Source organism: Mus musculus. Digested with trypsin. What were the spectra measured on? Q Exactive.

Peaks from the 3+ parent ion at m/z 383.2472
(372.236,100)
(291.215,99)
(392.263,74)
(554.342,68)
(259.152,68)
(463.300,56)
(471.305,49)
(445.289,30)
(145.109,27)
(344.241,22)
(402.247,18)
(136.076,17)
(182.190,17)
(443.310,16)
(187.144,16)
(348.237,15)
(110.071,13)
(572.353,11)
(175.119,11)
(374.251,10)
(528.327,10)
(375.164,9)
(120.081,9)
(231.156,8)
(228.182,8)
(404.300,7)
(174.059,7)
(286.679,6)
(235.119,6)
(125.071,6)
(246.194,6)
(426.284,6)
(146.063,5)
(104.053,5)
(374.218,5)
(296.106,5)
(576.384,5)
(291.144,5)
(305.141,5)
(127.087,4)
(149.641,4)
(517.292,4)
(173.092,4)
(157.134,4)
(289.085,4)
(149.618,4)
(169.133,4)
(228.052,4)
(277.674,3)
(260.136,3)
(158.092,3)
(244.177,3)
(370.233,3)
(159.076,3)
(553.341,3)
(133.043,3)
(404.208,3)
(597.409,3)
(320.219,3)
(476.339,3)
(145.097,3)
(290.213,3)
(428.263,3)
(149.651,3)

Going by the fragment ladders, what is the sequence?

A precursor at m/z 383.2472 with charge 3+ means a neutral mass of 1146.720 Da.

y ions read from the C-terminal end; the starting point is water plus a proton (19.018):
y1 291.215: +272.197 = K(+144.10)
y2 392.263: +101.048 = T
y3 463.300: +71.037 = A
y4 576.384: +113.084 = L/I
What remains between the final y ion and the whole peptide (MH+)? 571.34 = a stretch that the mass alone does not identify

The b ions, taken from the N-terminus, build up from a proton (1.007):
b1 259.152: +258.145 = N with the terminal +144.10
b2 372.236: +113.084 = L/I
b3 471.305: +99.069 = V
b4 572.353: +101.048 = T

[iTRAQ4plex]-NLVTIATK[iTRAQ4plex], calculated mass 1146.722 Da, is the peptide that was matched. Note that the steps do not separate L from I.

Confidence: 0.99
Assignments: {"145.097": "int(AT-CO)", "145.109": "intact tag", "173.092": "int(AT)", "231.156": "a1", "259.152": "b1", "291.215": "y1", "344.241": "a2", "372.236": "b2", "374.251": "y2-H2O", "392.263": "y2", "443.310": "a3", "445.289": "y3-H2O", "463.300": "y3", "471.305": "b3", "554.342": "b4-H2O", "572.353": "b4", "576.384": "y4"}